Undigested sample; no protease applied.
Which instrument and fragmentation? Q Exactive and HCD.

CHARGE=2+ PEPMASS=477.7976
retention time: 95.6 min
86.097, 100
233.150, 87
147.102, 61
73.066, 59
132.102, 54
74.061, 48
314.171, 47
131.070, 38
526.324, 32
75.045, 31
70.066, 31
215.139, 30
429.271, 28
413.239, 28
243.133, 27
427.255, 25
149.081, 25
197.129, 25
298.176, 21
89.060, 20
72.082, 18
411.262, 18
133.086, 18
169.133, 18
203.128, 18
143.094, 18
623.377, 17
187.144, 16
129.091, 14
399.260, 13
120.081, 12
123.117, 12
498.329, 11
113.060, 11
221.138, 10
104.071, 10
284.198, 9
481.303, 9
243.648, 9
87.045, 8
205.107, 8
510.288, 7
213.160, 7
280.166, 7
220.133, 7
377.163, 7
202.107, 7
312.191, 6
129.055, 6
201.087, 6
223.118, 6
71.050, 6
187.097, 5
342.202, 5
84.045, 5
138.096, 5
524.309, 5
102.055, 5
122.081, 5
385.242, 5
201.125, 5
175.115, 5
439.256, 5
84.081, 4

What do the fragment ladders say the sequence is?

Precursor m/z 477.7976, charge 2+, neutral mass 953.581 Da.

Start at 19.018 (water plus a proton) and follow the y series from the C-terminus:
y1 132.102: +113.084 = L/I
y2 233.150: +101.048 = T
y4 429.271: +196.121 = possibly P + V
MH+ minus the last y ion: 525.32 = an open gap

b series read N-terminus first; origin at a proton (1.007):
b2 243.133: +242.126 = possibly E + L/I, or K + N
b3 314.171: +71.038 = A
b4 427.255: +113.084 = L/I
b5 526.324: +99.069 = V
b6 623.377: +97.053 = P
Last b -> MH+ - H2O (whole peptide): 313.20 = an open gap

Joining the ladders at b 623.377 and y 233.150: 99.07 = V

These steps get as far as (242.126 Da)ALVPVTL, leaving the gaps open. L = Leu or Ile.

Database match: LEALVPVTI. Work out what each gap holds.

- LE: calculated 242.127, observed 242.126
Its calculated mass is 953.580 Da, and the precursor gives 953.581.

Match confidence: secure, 99%
Labelled peaks:
132.102,y1
233.150,y2
429.271,y4
243.133,b2
314.171,b3
427.255,b4
526.324,b5
623.377,b6
411.262,y4-H2O
215.139,a2
399.260,a4
498.329,a5
169.133,int. VP-CO
197.129,int. VP
201.087,int. EA
201.125,int. VT
213.160,int. LV
280.166,int. PVT-H2O
284.198,int. ALV
298.176,int. PVT
413.239,int. EALV
70.066,imm P
72.082,imm V
74.061,imm T
84.045,imm E-H2O
86.097,imm L/I
102.055,imm E